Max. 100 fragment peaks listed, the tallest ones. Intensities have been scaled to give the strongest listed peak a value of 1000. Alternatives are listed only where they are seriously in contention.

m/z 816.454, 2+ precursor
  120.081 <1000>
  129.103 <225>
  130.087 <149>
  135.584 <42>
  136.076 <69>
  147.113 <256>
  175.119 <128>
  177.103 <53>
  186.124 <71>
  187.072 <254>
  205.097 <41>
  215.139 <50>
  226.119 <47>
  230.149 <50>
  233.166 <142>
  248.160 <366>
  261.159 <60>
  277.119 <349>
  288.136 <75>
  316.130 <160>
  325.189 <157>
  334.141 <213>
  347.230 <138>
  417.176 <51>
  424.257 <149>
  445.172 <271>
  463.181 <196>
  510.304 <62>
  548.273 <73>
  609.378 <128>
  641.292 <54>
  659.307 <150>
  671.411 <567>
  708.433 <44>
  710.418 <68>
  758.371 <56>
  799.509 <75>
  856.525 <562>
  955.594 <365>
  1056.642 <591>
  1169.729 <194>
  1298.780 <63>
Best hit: EGFELTVGKPQVVTK, 99%
Modifications: none
Chemical formula: C74H122N18O23
Matched intensity: 87%
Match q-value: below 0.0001
Observed mass: 1630.893 Da
Fragment assignments:
mz,ion
120.081,imm(F)
129.103,y1-H2O
130.087,y1-NH3
147.113,y1
177.103,internal GF-CO
186.124,internal GK
187.072,b2
205.097,internal GF
215.139,internal LT
226.119,internal PQ
230.149,y2-H2O
248.160,y2
277.119,internal FE
316.130,b3-H2O
325.189,internal PQV
334.141,b3
347.230,y3
424.257,internal PQVV
445.172,b4-H2O
463.181,b4
659.307,b6-H2O
671.411,y6
758.371,b7-H2O
799.509,y7
856.525,y8
955.594,y9
1056.642,y10
1169.729,y11
1298.780,y12

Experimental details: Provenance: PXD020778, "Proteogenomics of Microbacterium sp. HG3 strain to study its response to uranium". Species of origin: Microbacterium sp. Recorded for this sample: strain: HG3. Enzymatic digestion was performed using trypsin. What were the spectra measured on? Q Exactive HF.